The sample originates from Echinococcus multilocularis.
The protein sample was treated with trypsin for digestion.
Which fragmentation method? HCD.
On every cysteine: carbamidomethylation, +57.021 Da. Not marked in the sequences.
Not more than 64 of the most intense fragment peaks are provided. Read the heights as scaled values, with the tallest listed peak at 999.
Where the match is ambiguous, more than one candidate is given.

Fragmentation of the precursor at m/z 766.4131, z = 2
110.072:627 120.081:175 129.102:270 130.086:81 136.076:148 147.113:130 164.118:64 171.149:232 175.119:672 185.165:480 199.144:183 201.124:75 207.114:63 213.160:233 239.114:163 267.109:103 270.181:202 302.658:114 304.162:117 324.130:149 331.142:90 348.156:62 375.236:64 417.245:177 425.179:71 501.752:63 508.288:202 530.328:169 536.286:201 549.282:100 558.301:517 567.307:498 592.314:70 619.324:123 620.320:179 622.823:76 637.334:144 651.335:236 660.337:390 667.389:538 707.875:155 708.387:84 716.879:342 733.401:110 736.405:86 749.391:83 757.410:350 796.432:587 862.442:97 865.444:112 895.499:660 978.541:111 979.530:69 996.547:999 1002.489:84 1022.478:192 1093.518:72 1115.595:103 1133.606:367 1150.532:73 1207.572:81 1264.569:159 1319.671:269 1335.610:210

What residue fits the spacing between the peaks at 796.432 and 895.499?
The match is valine (V): gap 99.067, residue mass 99.068.

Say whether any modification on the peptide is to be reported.
No modification to report.

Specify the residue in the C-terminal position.
That is arginine (R).

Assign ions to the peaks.
175.12 is y1 +R, 304.16 is y2 +E, 417.25 is y3 +I, 530.33 is y4 +L, 667.39 is y5 +H, 796.43 is y6 +E, 895.50 is y7 +V, 996.55 is y8 +T, 1133.61 is y9 +H, 567.31 is y9^2, 1319.67 is y11 +GE, 660.34 is y11^2, 716.88 is y12^2 +L, 213.16 is b2 +VL, 270.18 is b3 +G, 536.29 is b5 +EH, 637.33 is b6 +T, 736.41 is b7 +V, 865.44 is b8 +E, 1002.49 is b9 +H, 501.75 is b9^2, 1115.60 is b10 +L, 558.30 is b10^2, 978.54 is y8-H2O, 979.53 is y8-NH3, 622.82 is y10-H2O^2, 651.34 is y11-H2O^2, 707.88 is y12-H2O^2, 619.32 is b6-H2O, 549.28 is b10-H2O^2, 185.17 is a2, 508.29 is a5, 757.41 is precursor-H2O^2, 201.12 is int(TV), 239.11 is int(HT), 267.11 is int(EH), 324.13 is int(GEH), 425.18 is int(GEHT), 110.07 is immonium H

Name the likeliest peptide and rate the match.
VLGEHTVEHLIER (near certain)

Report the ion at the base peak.
m/z: 996.547 | Ion: y8 | Description: the last 8 residues (TVEHLIER), charge 1+

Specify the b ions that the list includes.
b2, b3, b5, b6, b7, b8, b9 and b10.